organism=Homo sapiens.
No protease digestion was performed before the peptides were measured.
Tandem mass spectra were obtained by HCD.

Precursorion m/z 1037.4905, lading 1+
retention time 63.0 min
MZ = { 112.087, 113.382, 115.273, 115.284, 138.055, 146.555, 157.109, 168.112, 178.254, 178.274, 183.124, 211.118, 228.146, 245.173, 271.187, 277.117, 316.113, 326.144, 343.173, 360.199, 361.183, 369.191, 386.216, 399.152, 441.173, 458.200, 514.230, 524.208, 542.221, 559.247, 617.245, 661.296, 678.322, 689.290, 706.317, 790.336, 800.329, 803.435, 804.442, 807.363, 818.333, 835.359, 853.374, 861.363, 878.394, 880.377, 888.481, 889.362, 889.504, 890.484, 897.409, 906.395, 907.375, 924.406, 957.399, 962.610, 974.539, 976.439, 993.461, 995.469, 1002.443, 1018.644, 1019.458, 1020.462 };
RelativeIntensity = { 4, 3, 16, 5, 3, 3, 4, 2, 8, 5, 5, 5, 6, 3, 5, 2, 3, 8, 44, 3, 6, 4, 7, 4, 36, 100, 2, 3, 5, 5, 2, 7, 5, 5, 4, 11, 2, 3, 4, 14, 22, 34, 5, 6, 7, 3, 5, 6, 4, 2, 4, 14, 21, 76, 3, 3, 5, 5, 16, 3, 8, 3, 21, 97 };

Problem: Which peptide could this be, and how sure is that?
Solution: RADDTFEAL - very high, 99%

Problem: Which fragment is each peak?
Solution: {"228.146": "b(2)", "343.173": "b(3)", "458.200": "b(4)", "559.247": "b(5)", "706.317": "b(6)", "835.359": "b(7)", "906.395": "b(8)", "441.173": "b(4)-17", "542.221": "b(5)-17", "689.290": "b(6)-17", "818.333": "b(7)-17", "889.362": "b(8)-17", "678.322": "a(6)", "807.363": "a(7)", "1020.462": "precursor-17", "277.117": "internal-FE", "112.087": "immonium R-17"}

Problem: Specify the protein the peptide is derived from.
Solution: Elongin-B (ELOB, Q15370), residues 80 to 88.

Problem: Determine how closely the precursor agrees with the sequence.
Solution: Computed m/z 1037.4898, giving +0.7 ppm error.